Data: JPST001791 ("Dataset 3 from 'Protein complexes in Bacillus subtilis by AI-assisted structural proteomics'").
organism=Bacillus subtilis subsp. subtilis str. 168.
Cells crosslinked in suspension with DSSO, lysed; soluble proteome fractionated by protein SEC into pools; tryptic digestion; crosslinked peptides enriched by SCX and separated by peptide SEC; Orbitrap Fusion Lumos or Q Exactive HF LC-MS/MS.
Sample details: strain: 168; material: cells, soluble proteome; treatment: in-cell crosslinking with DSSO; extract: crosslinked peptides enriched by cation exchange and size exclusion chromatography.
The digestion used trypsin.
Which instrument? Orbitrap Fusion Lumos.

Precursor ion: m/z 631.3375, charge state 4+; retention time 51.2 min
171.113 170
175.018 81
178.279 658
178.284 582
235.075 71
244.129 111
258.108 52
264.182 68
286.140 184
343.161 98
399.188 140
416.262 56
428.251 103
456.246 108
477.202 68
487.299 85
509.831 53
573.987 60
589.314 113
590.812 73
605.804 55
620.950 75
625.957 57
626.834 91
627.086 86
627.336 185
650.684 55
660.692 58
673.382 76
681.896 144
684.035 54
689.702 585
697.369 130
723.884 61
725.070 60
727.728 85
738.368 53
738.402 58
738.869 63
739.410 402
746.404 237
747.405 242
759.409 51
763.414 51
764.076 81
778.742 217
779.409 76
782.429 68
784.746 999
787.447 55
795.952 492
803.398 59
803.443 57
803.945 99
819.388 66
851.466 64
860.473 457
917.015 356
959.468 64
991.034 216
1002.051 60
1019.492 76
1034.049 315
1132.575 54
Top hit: GIDGISM(ox)IELDQTDVVRHPLVAK, 99%
Modified residues: oxidation on M7 | Elemental formula: C109H184N30O36S | Mass error: -0.1 ppm | Intensity explained: 58% | Bond coverage: 12 of 22 | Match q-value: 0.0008 | Source protein: PhoH-like protein (phoH, P46343) | Position in protein: 288-310 | Observed mass: 2521.321 Da | Stretches of unproven order: G1-I2, Q12-D14, V15-H18, P19-K23
Peak labels:
- 784.75: y21+++
- 689.70: y18+++
- 795.95: y14++
- 860.47: y15++
- 739.41: y13++
- 917.02: y16++
- 1034.05: y18++
- 746.40: y20+++
- 627.34: p-NH3++++ 13C
- 286.14: b3
- 171.11: b2
- 681.90: y12++
- 456.25: b5
- 428.25: a5
- 343.16: b4
- 626.83: p-H2O++++
- 627.09: p-NH3++++
- 673.38: y12-NH3++
- 235.08: int SM(ox)
- 477.20: int SM(ox)IE
- 264.18: y5++
- 851.47: y15-H2O++
- 573.99: y15+++
- 1002.05: y18-CH4SO++
- 803.40: b8
- 660.69: y17+++
- 787.45: y14-NH3++
- 509.83: y9++